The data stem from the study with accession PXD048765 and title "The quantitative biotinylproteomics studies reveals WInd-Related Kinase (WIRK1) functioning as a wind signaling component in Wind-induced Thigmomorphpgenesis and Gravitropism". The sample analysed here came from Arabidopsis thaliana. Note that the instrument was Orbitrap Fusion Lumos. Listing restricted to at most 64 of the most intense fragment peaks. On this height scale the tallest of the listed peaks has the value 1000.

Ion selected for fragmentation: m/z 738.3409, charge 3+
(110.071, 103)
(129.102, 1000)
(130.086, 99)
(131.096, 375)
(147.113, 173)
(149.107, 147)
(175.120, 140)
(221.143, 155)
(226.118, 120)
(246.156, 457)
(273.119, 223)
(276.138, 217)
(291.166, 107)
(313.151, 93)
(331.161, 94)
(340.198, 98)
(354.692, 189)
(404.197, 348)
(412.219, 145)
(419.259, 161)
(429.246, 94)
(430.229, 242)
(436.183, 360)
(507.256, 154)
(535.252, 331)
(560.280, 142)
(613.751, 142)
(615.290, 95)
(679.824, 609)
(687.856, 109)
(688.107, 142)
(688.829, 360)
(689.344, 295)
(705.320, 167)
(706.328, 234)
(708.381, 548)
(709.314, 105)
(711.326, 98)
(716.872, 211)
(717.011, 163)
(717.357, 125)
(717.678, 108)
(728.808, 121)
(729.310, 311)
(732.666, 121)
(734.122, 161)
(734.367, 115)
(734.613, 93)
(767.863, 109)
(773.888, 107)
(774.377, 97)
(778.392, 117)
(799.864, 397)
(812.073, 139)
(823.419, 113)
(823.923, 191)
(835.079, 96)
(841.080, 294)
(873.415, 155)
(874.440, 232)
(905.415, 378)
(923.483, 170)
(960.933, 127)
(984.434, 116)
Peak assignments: no assignments
Assignment: unidentified